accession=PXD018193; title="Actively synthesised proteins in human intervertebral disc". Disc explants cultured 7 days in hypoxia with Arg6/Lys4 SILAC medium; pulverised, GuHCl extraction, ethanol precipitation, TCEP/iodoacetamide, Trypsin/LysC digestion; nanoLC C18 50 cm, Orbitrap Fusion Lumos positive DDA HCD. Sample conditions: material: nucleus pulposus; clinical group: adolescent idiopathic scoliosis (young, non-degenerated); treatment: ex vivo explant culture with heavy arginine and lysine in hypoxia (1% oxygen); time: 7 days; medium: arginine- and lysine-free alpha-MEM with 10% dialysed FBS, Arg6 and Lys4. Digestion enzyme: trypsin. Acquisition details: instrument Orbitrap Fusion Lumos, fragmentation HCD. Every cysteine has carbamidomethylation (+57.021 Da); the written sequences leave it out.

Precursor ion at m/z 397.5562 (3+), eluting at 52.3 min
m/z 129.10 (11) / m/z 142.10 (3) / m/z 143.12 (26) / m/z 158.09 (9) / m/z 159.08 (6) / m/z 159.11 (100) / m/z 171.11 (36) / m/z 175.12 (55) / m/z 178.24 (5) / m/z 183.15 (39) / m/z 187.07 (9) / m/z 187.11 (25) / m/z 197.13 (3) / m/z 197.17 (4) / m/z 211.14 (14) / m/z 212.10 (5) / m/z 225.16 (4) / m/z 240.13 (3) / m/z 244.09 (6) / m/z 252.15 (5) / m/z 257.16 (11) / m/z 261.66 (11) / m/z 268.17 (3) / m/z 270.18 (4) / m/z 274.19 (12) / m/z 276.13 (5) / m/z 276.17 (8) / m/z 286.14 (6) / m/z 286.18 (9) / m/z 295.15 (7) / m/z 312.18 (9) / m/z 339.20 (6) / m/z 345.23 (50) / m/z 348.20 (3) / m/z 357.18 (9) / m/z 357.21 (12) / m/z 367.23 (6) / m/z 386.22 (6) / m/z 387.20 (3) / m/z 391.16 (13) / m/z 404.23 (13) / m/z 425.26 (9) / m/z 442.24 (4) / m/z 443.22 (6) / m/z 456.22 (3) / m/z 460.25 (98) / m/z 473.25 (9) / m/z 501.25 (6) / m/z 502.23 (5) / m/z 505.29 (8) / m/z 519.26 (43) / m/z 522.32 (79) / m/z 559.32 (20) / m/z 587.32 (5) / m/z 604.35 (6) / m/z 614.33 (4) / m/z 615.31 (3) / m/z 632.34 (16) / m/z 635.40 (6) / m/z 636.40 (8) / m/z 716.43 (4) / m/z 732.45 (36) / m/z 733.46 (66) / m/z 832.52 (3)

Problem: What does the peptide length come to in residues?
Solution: Length: 10 residues.

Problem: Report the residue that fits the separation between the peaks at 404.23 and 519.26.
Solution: Gap of 115.03 observed, consistent with residue mass 115.03 for aspartate (D).

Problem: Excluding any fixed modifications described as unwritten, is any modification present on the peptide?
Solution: Modifications to report: none.

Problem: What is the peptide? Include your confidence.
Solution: KFQDLVDAVR
Confidence: confident

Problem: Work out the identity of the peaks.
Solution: 460.25 -> y4; 175.12 -> y1; 345.23 -> y3; 519.26 -> b4; 559.32 -> y5; 632.34 -> b5; 404.23 -> b3; 391.16 -> internal FQD; 274.19 -> y2; 257.16 -> y2-NH3; 158.09 -> y1-NH3; 357.18 -> internal QDL; 276.17 -> b2; 286.14 -> internal VDA; 443.22 -> y4-NH3; 386.22 -> b3-H2O; 604.35 -> a5; 501.25 -> b4-H2O; 502.23 -> b4-NH3; 614.33 -> b5-H2O; 442.24 -> y4-H2O; 387.20 -> b3-NH3; 615.31 -> b5-NH3

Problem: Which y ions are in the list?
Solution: y1, y2, y3, y4 and y5.